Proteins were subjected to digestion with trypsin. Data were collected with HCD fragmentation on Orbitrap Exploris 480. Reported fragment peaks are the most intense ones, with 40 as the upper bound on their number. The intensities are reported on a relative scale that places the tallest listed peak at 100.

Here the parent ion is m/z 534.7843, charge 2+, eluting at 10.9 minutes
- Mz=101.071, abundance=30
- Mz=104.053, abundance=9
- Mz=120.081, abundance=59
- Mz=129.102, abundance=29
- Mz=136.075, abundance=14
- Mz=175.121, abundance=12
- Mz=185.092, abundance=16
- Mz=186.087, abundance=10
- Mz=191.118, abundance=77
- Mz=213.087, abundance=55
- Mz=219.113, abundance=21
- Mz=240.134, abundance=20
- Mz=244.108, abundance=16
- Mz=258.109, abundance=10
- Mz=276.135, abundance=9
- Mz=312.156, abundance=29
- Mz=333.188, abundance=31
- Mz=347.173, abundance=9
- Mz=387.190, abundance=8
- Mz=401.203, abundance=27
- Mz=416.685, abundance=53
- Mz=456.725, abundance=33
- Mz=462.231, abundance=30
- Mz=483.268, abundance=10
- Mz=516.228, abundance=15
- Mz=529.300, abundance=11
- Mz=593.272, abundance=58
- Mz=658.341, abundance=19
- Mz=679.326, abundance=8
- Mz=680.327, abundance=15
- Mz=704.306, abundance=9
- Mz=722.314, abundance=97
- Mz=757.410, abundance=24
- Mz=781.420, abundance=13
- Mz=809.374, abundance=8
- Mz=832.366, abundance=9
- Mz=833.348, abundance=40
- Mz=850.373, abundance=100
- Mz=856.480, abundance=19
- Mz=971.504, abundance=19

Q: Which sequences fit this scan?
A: PDVVEKPEVG
How sure: near certain

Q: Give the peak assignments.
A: 213.087 b2+, 312.156 b3+, 401.203 y4+, 757.410 y7+, 856.480 y8+, 971.504 y9+, 658.341 y6+, 185.092 a2+, 529.300 y5+

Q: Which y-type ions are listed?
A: y4, y5, y6, y7, y8 and y9.

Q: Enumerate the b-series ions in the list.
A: b2 and b3.

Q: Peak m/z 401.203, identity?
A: The annotation at m/z 401.203 is y4+, which stands for the last 4 residues (PEVG), charge 1+.

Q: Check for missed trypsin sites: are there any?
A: No missed sites.